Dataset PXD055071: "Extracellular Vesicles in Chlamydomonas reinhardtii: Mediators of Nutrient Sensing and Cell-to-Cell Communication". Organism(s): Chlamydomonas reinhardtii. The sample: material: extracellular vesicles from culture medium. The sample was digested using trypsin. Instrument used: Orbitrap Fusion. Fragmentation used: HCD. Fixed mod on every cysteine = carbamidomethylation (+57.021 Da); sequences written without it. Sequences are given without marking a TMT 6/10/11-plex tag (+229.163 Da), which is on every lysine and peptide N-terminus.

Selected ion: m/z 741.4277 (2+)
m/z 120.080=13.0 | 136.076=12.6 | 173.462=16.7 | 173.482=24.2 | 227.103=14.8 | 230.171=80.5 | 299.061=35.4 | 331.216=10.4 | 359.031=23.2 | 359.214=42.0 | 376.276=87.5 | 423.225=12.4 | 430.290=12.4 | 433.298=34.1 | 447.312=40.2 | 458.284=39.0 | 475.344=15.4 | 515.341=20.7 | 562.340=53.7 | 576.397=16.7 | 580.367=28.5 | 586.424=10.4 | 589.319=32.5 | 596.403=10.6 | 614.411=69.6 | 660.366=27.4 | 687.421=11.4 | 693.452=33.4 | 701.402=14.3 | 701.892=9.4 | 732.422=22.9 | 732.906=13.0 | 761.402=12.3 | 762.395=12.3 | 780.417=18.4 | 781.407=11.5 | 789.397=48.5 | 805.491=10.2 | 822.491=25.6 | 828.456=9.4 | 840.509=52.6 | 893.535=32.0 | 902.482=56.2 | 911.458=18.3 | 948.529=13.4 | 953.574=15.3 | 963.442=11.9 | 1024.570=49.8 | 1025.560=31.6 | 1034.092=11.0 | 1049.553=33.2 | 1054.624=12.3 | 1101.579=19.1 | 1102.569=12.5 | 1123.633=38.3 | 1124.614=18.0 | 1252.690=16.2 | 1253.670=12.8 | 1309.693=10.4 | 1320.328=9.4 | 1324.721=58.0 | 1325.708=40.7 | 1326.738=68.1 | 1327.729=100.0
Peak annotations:
- 120.080: imm(F)
- 230.171: whole tag
- 331.216: a1
- 359.214: b1
- 376.276: y1
- 430.290: a2
- 433.298: y2
- 458.284: b2
- 580.367: y3
- 589.319: b3
- 660.366: b4
- 693.452: y4
- 732.422: precursor-H2O++
- 732.906: precursor-NH3++
- 761.402: a5
- 789.397: b5
- 822.491: y5
- 893.535: y6
- 902.482: b6
- 1024.570: y7
- 1049.553: b7
- 1123.633: y8
Best hit: EVMAELFGK
Confidence: 99%
Molecular formula: C62[13C]8H114N12[15N]2O18S
Precursor error: +2.9 ppm
From protein: Pyruvate dehydrogenase E1 component subunit alpha (CHLRE_02g099850v5, A0A2K3E272)
Order taken from the database: none